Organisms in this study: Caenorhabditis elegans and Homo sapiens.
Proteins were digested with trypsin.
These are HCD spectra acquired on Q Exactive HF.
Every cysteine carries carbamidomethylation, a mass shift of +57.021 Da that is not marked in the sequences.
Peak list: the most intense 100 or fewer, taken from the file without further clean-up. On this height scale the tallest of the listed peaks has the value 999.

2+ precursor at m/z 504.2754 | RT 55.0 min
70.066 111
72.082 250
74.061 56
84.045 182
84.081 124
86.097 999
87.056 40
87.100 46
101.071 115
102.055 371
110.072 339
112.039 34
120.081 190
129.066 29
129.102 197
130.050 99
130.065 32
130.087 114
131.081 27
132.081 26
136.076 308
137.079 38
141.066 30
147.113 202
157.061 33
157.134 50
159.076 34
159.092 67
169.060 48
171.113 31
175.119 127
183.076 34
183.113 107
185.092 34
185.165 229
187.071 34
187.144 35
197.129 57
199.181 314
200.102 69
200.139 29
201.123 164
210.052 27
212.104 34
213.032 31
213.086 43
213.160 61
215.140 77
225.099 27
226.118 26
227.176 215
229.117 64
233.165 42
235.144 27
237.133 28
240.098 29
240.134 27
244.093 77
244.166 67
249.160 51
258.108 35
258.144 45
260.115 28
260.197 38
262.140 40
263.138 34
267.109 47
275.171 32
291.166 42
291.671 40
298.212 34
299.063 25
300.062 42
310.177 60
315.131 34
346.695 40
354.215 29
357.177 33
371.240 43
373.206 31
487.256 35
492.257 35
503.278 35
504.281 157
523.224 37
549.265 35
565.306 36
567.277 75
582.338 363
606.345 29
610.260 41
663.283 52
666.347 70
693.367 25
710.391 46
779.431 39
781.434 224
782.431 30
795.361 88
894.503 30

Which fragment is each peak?
147.113 → y1
310.177 → y2
567.277 → y4
666.347 → y5
779.431 → y6
229.117 → b2
129.102 → y1-H2O
130.087 → y1-NH3
549.265 → y4-H2O
102.055 → a1
201.123 → a2
357.177 → int(VEQ)
72.082 → imm(V)
84.045 → imm(E-H2O)
84.081 → imm(K-NH3)
86.097 → imm(L/I)
101.071 → imm(Q)
136.076 → imm(Y)
87.100 → imm(L/I) iso1
137.079 → imm(Y) iso1

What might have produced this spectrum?
EVLVEQYK, confident

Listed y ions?
y1, y2, y4, y5 and y6.

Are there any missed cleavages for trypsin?
No, none.

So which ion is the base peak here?
m/z 86.097 is identified as imm(L/I), representing the immonium ion of leucine or isoleucine.

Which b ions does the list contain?
b2.